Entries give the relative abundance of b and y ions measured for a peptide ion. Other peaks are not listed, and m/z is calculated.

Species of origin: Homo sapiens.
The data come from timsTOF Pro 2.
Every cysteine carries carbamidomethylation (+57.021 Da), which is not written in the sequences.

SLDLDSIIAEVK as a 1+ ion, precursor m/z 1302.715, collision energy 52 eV
```text
1) 446.261|841 y4
2) 631.293|490 b6
3) 744.377|563 b7
4) 759.461|437 y7
5) 857.461|623 b8
6) 928.499|470 b9
7) 987.572|1000 y9
8) 1057.541|99 b10
9) 1102.599|344 y10
10) 1156.610|490 b11
```

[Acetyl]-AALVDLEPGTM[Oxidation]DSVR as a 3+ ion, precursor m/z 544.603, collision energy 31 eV
```text
1) 361.219|403 y3
2) 362.668|1000 y6^2
3) 439.705|416 y8^2
4) 476.246|624 y4
5) 623.282|688 y5
6) 724.329|147 y6
7) 781.351|771 y7
8) 878.404|359 y8
9) 1120.530|442 y10
10) 1235.557|571 y11
```

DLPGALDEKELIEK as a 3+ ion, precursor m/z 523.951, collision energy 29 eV
```text
1) 276.155|1000 y2
2) 389.239|533 y3
3) 444.755|755 y7^2
4) 454.230|353 b5
5) 502.324|620 y4
6) 567.314|625 b6
7) 622.840|995 y11^2
8) 631.366|647 y5
9) 671.367|717 y12^2
10) 759.461|462 y6
11) 888.504|582 y7
12) 1003.531|429 y8
13) 1244.673|152 y11
```

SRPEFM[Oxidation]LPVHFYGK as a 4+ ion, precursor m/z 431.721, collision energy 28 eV
```text
1) 367.198|802 y3
2) 424.227|802 y7^2
3) 470.236|504 b4
4) 514.266|380 y4
5) 617.304|504 b5
6) 651.325|1000 y5
7) 764.340|527 b6
8) 847.446|283 y7
```

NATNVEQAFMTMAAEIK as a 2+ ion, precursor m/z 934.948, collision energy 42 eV
```text
1) 401.178|444 b4
2) 500.246|830 b5
3) 531.314|1000 y5
4) 629.289|516 b6
5) 662.354|552 y6
6) 757.348|516 b7
7) 763.402|448 y7
8) 828.385|314 b8
9) 894.442|399 y8
10) 975.453|695 b9
11) 1041.511|430 y9
12) 1112.548|359 y10
13) 1207.541|265 b11
14) 1240.606|260 y11
15) 1369.649|462 y12
```